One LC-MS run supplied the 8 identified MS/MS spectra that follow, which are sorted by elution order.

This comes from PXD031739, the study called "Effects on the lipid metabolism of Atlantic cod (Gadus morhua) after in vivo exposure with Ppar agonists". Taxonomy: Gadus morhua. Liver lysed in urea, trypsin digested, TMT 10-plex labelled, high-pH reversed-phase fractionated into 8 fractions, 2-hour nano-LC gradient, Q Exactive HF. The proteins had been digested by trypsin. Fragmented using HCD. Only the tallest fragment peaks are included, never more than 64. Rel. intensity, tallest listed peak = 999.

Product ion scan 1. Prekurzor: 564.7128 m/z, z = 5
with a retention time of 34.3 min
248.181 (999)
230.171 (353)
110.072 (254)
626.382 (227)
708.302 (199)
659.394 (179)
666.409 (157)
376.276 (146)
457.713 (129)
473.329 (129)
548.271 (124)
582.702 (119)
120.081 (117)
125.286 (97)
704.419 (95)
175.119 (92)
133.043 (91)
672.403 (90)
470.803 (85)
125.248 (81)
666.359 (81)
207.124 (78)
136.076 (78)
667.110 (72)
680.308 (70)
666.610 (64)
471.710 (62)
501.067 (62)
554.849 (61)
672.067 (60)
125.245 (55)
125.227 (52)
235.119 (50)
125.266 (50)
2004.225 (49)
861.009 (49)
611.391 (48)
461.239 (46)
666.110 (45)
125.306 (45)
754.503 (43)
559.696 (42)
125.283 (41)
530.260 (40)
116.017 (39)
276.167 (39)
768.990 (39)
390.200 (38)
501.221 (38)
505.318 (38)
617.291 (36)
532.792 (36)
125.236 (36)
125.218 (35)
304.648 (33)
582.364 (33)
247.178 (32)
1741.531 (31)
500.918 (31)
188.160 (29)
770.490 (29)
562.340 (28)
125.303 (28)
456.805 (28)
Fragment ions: {"110.072": "imm H", "120.081": "imm F", "133.043": "imm C(cam)", "230.171": "tag ion", "376.276": "y1", "390.200": "b1", "461.239": "b2", "471.710": "b6 2+", "505.318": "y2", "530.260": "b3-H2O", "548.271": "b3", "562.340": "y3", "582.364": "y6 2+", "582.702": "y10 3+", "626.382": "y11 3+", "659.394": "y4", "666.409": "y8 2+", "672.067": "y12 3+", "672.403": "y12 3+ iso1", "680.308": "a4", "704.419": "y13 3+", "708.302": "b4"}
Likeliest peptide: (+229.16)-C(+57.02)ASC(+57.02)PHMGK(+229.16)PAFK(+229.16)PGEK(+229.16) as its M+1 isotope (99%)
Order not fixed by the main ion series: G8-K9, P10-A11, F12-K13

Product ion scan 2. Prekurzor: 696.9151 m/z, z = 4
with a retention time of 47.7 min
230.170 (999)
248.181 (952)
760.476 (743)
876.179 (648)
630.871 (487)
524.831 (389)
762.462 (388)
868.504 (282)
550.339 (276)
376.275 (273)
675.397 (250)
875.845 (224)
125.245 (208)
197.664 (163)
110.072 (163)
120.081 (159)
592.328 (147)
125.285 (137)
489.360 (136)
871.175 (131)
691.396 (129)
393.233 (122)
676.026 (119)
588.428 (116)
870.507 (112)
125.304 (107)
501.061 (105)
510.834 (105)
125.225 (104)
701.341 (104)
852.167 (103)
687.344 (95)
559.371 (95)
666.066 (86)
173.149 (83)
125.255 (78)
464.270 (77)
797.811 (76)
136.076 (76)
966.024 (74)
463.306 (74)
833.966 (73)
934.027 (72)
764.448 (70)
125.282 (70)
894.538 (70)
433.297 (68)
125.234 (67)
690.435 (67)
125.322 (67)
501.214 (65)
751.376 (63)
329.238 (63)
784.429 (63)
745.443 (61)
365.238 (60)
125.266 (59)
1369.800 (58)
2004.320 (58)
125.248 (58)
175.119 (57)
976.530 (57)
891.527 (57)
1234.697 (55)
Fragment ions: {"136.076": "imm Y", "230.170": "tag ion", "365.238": "a1", "376.275": "y1", "393.233": "b1", "463.306": "y2", "464.270": "b2", "524.831": "b5 2+", "550.339": "y3", "559.371": "y6 2+", "592.328": "b3", "630.871": "b7 2+", "675.397": "b12 3+", "690.435": "y8 2+", "691.396": "b4", "745.443": "b14 3+", "760.476": "y5", "762.462": "y10 2+", "784.429": "b10 2+", "797.811": "y16 3+", "833.966": "b11 2+", "868.504": "y12 2+"}
Likeliest peptide: (+229.16)-YAQVK(+229.16)PDGSYVK(+229.16)PLSSK(+229.16) as its M+1 isotope (99%)
Order not fixed by the main ion series: P6-D7, G8-S9, P13-L14

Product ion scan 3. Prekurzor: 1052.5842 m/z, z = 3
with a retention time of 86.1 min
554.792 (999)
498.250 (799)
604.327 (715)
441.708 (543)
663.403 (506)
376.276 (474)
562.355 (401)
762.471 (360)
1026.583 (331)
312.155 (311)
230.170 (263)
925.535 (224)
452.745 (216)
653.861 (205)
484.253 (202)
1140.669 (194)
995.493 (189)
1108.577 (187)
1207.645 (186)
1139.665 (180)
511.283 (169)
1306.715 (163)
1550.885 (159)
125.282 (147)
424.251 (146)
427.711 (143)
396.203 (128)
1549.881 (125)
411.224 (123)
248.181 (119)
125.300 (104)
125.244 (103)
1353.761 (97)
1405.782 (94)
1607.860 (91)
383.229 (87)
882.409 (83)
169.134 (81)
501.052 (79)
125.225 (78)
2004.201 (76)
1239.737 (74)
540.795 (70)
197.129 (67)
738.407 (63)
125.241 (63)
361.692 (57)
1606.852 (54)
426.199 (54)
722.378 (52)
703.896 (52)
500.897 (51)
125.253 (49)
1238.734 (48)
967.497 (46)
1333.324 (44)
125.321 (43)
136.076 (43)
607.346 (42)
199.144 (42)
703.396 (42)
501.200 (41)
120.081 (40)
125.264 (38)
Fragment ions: {"136.076": "imm Y", "169.134": "internal PV-CO", "197.129": "internal PV", "199.144": "internal VV", "230.170": "tag ion", "312.155": "internal PVD", "361.692": "b4 2+", "376.276": "y1", "411.224": "internal PVDV", "424.251": "b1", "426.199": "internal NPVD", "441.708": "b5 2+", "498.250": "b6 2+", "511.283": "b2", "554.792": "b7 2+", "562.355": "y2", "604.327": "b8 2+", "653.861": "b9 2+", "663.403": "y3", "703.396": "b10 2+", "703.896": "b10 2+ iso1", "722.378": "b4", "762.471": "y4", "882.409": "b5", "925.535": "y5", "967.497": "a6", "995.493": "b6", "1026.583": "y6", "1108.577": "b7", "1139.665": "y7", "1140.669": "y7 iso1", "1207.645": "b8", "1238.734": "y8", "1306.715": "b9", "1353.761": "y9", "1405.782": "b10", "1549.881": "y11", "1550.885": "y11 iso1", "1606.852": "b12", "1607.860": "b12 iso1"}
Likeliest peptide: (+229.16)-H(+57.02)SPNC(+57.02)IIVVVSNPVDVLTYVTWK(+229.16) (90%)
Mass error: +1.7 ppm
Order not fixed by the main ion series: P3-N4, S11-N12, P13-V14

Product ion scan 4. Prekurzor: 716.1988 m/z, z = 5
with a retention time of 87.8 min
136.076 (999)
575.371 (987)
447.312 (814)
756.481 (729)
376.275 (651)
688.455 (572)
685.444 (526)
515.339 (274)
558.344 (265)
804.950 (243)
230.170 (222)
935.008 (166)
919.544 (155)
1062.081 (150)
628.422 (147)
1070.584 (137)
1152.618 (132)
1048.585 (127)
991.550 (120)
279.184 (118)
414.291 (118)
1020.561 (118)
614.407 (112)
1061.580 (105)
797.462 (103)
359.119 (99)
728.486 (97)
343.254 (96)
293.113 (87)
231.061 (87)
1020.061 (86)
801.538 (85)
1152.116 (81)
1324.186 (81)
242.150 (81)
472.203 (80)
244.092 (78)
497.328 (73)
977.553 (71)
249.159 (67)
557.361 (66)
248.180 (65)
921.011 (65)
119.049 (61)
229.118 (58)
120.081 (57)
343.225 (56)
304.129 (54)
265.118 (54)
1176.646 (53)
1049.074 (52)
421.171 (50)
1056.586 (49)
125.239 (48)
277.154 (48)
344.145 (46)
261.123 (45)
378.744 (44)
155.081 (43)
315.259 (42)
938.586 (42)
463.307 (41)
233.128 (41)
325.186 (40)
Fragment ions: {"136.076": "imm Y", "229.118": "internal LD", "230.170": "tag ion", "231.061": "internal DD", "233.128": "internal PY-CO", "242.150": "internal QI", "244.092": "internal DQ", "249.159": "internal YL-CO", "261.123": "internal PY", "265.118": "internal TY", "277.154": "internal YL", "293.113": "internal YE", "315.259": "a1", "343.254": "b1", "344.145": "internal LDD", "359.119": "internal DDQ", "376.275": "y1", "414.291": "b2", "421.171": "internal YEQ", "447.312": "y2", "472.203": "internal LDDQ", "497.328": "b3-H2O", "515.339": "b3", "557.361": "y3-H2O", "558.344": "y3-NH3", "575.371": "y3", "628.422": "b4", "685.444": "b5", "688.455": "y4", "728.486": "a6", "756.481": "b6", "801.538": "y5", "804.950": "b12 2+", "919.544": "b7", "935.008": "b14 2+", "991.550": "b15 2+", "1020.061": "b16 2+", "1020.561": "b16 2+ iso1", "1048.585": "b8", "1061.580": "b17-H2O 2+", "1062.081": "y16 2+", "1070.584": "b17 2+", "1152.116": "b18 2+", "1152.618": "b18 2+ iso1", "1176.646": "b9"}
Likeliest peptide: (+229.16)-LATLGAYEQYLRPYIGTYLDDQIIQAK(+229.16) as its M+2 isotope (99%)
Order not fixed by the main ion series: Y10-L11, P13-Y14, L19-Q22

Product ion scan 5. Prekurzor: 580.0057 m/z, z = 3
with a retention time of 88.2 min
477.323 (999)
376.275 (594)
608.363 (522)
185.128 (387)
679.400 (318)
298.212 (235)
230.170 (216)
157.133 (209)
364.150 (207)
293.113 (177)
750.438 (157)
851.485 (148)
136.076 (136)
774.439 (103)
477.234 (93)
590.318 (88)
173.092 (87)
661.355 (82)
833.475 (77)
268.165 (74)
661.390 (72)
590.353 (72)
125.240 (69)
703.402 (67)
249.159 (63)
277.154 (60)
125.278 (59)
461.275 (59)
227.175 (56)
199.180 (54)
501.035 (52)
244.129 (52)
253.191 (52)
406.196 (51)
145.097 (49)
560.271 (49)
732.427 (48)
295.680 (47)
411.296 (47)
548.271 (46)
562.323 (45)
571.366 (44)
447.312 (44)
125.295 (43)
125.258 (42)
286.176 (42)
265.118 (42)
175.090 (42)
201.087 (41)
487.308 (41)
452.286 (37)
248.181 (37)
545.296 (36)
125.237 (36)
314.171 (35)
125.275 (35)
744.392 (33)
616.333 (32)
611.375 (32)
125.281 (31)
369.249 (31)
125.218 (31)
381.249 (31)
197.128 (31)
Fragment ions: {"136.076": "imm Y", "145.097": "internal TA-CO", "157.133": "a2", "173.092": "internal TA", "185.128": "b2", "199.180": "internal LL-CO", "201.087": "internal EA", "227.175": "internal LL", "230.170": "tag ion", "244.129": "internal TAA", "249.159": "internal LY-CO", "265.118": "internal YE-CO", "268.165": "internal AIT-H2O", "277.154": "internal LY", "286.176": "internal AIT", "293.113": "internal YE", "295.680": "y3-H2O 2+", "298.212": "b3", "314.171": "internal EAI", "364.150": "internal YEA", "376.275": "y1", "406.196": "internal LYE", "411.296": "b4", "461.275": "internal ALLY", "477.234": "internal LYEA", "477.323": "y2", "590.353": "y3-H2O", "608.363": "y3", "661.390": "y4-H2O", "679.400": "y4", "703.402": "b6", "732.427": "y5-H2O", "750.438": "y5", "774.439": "b7", "833.475": "y6-H2O", "851.485": "y6"}
Likeliest peptide: LALLYEAITAAMTK(+229.16) (99%)
Mass error: +0.2 ppm
Order not fixed by the main ion series: L1-A2, Y5-E6

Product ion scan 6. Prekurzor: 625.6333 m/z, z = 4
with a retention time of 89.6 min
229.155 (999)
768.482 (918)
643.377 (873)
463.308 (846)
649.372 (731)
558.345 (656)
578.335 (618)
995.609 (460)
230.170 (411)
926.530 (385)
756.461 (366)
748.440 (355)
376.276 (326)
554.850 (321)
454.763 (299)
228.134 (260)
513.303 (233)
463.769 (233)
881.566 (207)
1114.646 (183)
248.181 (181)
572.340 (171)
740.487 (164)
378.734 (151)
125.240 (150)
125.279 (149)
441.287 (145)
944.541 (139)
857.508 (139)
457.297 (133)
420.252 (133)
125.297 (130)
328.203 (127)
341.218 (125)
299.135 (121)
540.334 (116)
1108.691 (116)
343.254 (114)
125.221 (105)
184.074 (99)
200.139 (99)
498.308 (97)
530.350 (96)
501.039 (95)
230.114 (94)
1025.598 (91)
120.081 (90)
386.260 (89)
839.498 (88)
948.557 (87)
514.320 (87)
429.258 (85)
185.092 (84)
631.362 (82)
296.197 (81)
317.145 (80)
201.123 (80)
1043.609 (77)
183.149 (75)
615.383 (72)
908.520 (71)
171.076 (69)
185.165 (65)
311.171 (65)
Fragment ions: {"200.139": "internal LN-CO", "201.123": "internal VT", "228.134": "internal LN", "230.114": "internal TQ", "230.170": "tag ion", "299.135": "internal TQS-H2O", "317.145": "internal TQS", "341.218": "internal ILN", "343.254": "b1", "376.276": "y1", "457.297": "b2", "463.308": "y2", "530.350": "a3", "540.334": "b3-H2O", "558.345": "b3", "578.335": "y3", "631.362": "y4-H2O", "649.372": "y4", "740.487": "a5", "748.440": "y5", "768.482": "b5", "881.566": "b6", "948.557": "y7", "995.609": "b7", "1108.691": "b8"}
Likeliest peptide: (+229.16)-INTPILNLIVTQSLVADSK(+229.16) as its M+2 isotope (99%)
Order not fixed by the main ion series: P4-I5, I9-Q12, S13-L14

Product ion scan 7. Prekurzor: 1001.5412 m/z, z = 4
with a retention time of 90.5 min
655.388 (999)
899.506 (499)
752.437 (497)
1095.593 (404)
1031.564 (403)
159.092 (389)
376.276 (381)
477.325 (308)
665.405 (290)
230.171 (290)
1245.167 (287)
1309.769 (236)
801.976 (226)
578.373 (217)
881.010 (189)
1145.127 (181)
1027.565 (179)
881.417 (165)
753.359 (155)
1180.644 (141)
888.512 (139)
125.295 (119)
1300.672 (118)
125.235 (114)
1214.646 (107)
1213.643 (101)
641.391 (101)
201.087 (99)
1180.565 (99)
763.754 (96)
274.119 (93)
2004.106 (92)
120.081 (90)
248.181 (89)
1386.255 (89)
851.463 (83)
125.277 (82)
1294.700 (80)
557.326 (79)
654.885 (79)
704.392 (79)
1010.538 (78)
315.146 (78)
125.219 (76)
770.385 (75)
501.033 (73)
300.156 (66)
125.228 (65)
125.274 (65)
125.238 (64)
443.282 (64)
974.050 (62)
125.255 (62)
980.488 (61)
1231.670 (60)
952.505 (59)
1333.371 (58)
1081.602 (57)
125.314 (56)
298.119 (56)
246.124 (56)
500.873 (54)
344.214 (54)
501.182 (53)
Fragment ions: {"120.081": "imm F", "159.092": "imm W", "201.087": "internal AE", "230.171": "tag ion", "246.124": "internal SW-CO", "274.119": "internal SW", "300.156": "internal VAE", "315.146": "internal WQ", "344.214": "b1", "376.276": "y1", "443.282": "b2", "477.325": "y2", "557.326": "b3", "578.373": "y3", "655.388": "b7 2+", "665.405": "y4", "704.392": "b4", "752.437": "y5", "801.976": "b10 2+", "851.463": "b5", "881.010": "b12 2+", "899.506": "y6", "952.505": "b6", "974.050": "b13 2+", "1010.538": "y7-NH3", "1027.565": "y7", "1031.564": "b14 2+", "1095.593": "b15 2+", "1145.127": "b16 2+", "1180.644": "b17 2+", "1213.643": "y8", "1214.646": "y8 iso1", "1245.167": "b18 2+", "1294.700": "b19 2+", "1300.672": "y9", "1309.769": "b7", "1386.255": "b21-NH3 2+"}
Likeliest peptide: (+229.16)-NVNFFTK(+229.16)PPVGTWDQVAEVLSWQFSSTTK(+229.16) as its M+2 isotope (99%)
Order not fixed by the main ion series: P8-V10, G11-T12

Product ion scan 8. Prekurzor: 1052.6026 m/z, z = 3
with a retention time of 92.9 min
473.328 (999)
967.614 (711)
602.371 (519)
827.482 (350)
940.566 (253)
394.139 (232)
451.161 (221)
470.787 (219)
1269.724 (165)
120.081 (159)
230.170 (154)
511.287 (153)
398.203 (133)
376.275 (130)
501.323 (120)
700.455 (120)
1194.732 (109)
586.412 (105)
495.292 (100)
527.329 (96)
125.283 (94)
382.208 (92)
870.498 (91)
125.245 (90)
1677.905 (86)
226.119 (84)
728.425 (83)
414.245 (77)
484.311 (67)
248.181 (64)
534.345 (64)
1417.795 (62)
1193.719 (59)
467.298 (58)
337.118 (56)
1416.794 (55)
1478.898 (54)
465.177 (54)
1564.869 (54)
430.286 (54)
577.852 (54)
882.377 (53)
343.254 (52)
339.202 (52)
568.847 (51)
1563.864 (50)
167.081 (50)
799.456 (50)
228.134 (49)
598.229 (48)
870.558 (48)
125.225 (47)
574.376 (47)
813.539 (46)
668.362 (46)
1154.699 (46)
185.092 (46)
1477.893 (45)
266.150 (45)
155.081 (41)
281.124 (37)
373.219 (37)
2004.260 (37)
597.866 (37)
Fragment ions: {"120.081": "imm F", "155.081": "internal PG", "167.081": "internal PS-H2O", "185.092": "internal PS", "226.119": "internal PQ", "228.134": "internal NL", "230.170": "tag ion", "339.202": "internal PQL", "343.254": "b1", "376.275": "y1", "382.208": "internal NLPG", "398.203": "internal ATPQ", "430.286": "b2", "473.328": "y2", "484.311": "y7 2+", "495.292": "internal PGLNL", "501.323": "b3", "511.287": "internal PSVNL", "574.376": "a4", "586.412": "y3", "602.371": "b4", "668.362": "internal PQLLTD", "700.455": "y4", "813.539": "y5", "827.482": "b6", "870.558": "y6", "940.566": "b7", "967.614": "y7", "1154.699": "b9", "1194.732": "y9", "1269.724": "b10", "1416.794": "b11", "1417.795": "b11 iso1", "1477.893": "y12", "1478.898": "y12 iso1", "1563.864": "b12", "1564.869": "b12 iso1", "1677.905": "b13"}
Likeliest peptide: (+229.16)-LSATPQLLTDFFNPSVNLPGLNLPK(+229.16) as its M+1 isotope (99%)
Order not fixed by the main ion series: P5-Q6, L8-T9, P14-V16, N17-L18